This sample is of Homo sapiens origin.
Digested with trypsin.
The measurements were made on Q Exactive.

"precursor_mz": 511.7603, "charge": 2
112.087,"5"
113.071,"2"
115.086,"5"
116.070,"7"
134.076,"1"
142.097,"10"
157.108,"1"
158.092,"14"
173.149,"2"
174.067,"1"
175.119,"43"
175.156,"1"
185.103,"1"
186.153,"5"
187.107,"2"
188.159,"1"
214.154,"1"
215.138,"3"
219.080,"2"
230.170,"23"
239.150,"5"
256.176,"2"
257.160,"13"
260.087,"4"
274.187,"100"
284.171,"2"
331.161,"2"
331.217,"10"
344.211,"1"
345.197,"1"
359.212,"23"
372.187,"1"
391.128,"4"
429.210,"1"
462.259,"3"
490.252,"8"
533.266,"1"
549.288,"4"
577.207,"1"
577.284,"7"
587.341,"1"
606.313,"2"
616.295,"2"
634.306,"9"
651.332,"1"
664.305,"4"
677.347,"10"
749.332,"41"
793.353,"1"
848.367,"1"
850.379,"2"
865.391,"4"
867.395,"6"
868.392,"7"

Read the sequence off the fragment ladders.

The precursor m/z of 511.7603 at charge 2+ translates to a neutral mass of 1021.506 Da.

y-ion series, C-terminus onward, starting at 19.018 (water plus a proton):
y1 175.119: +156.101 = R
y2 274.187: +99.068 = V
y(n) 533.266: +259.079 = a gap (residues unknown)
y(n) 664.305: +131.039 = M
Last y -> MH+ (whole peptide): 358.21 = E with the terminal +229.16

Reading from the N-terminal end, the b series starts at a proton (1.007):
b1 359.212: +358.205 = E with the terminal +229.16
b2 490.252: +131.040 = M
b3 577.284: +87.032 = S
b4 634.306: +57.022 = G
b5 749.332: +115.026 = D
Whole peptide (MH+, less water) minus the last b ion: 255.17 = a mass that would fit R + V

Record: peptide (+229.16)-EMSGDVR, matched; mass 1021.507 Da, calculated.

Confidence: 99%
Peak labels:
175.119 → y1
274.187 → y2
533.266 → y5
664.305 → y6
359.212 → b1
490.252 → b2
577.284 → b3
634.306 → b4
749.332 → b5
157.108 → y1-H2O
158.092 → y1-NH3
256.176 → y2-H2O
257.160 → y2-NH3
372.187 → y3-NH3
429.210 → y4-NH3
616.295 → b4-H2O
331.217 → a1
462.259 → a2
549.288 → a3
606.313 → a4
219.080 → internal MS
260.087 → internal SGD
391.128 → internal MSGD
112.087 → Imm-R-NH3
230.170 → cleaved tag